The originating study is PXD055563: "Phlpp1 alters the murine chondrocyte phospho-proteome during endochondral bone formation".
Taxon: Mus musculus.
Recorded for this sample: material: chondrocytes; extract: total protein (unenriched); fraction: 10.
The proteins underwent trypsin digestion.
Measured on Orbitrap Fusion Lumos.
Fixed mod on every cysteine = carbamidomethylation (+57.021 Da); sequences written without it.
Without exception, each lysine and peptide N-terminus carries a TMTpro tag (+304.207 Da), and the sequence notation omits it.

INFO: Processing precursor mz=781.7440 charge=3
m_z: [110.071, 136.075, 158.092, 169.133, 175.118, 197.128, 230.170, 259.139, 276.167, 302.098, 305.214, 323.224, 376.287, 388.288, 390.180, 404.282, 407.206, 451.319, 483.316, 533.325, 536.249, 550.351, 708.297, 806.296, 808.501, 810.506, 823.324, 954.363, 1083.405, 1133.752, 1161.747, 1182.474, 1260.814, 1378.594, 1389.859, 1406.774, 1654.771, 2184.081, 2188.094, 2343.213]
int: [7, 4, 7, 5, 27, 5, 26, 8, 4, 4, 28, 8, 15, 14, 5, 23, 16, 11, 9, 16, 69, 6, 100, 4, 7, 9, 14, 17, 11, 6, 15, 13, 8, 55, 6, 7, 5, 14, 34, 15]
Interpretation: VEKPVVEMDGDEMTR
Confidence: confident
Formula: C87[13C]14H169N21[15N]4O33S2
Precursor mass error: -0.2 ppm
Bonds covered: 12 of 14
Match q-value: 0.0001
From protein: Isocitrate dehydrogenase [NADP], mitochondrial (Idh2, P54071)
Location: 46-60
Neutral mass: 2342.210 Da
Residues whose order the peaks leave open: P4-V5, G10-D11
Peak annotations: 708.297: y6, 536.249: y4, 1378.594: y12, 305.214: intact tag, 175.118: y1, 404.282: b1, 954.363: y8, 533.325: b2, 407.206: y3, 1161.747: b5, 376.287: a1, 2343.213: precursor, 823.324: y7, 1182.474: y10, 1083.405: y9, 483.316: b3(2+), 1260.814: b6, 259.139: y2-NH3, 158.092: y1-NH3, 1133.752: a5, 1389.859: b7, 169.133: PV-CO internal, 390.180: y3-NH3, 197.128: PV internal, 302.098: GDE internal, 276.167: y2, 806.296: y7-NH3